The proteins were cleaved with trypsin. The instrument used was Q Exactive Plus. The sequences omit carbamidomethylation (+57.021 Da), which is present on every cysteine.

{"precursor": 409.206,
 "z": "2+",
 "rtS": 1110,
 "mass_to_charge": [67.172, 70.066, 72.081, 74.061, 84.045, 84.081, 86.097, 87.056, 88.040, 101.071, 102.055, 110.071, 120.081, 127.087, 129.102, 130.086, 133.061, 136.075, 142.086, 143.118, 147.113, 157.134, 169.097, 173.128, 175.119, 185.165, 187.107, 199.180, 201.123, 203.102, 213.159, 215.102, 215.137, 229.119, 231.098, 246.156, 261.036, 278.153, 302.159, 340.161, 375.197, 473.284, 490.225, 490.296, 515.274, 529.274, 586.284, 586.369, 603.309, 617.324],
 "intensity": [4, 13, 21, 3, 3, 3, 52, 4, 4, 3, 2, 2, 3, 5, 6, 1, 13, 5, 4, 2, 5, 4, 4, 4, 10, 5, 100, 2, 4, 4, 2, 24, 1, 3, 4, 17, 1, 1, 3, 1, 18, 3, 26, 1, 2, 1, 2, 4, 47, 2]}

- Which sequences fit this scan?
  DVLDEAR
Match confidence: 98%

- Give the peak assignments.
  175.119 [y1], 246.156 [y2], 375.197 [y3], 490.225 [y4], 603.309 [y5], 302.159 [y5^2], 215.102 [b2], 586.284 [y5-NH3], 88.040 [a1], 187.107 [a2], 185.165 [int(VL-CO)], 201.123 [int(LD-CO)], 213.159 [int(VL)], 229.119 [int(LD)], 72.081 [Imm-V], 84.045 [Imm-E-H2O], 86.097 [Imm-L/I], 102.055 [Imm-E]

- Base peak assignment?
  At m/z 187.107: a2, corresponding to the first 2 residues (DV), charge 1+, minus CO.

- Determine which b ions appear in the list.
  b2.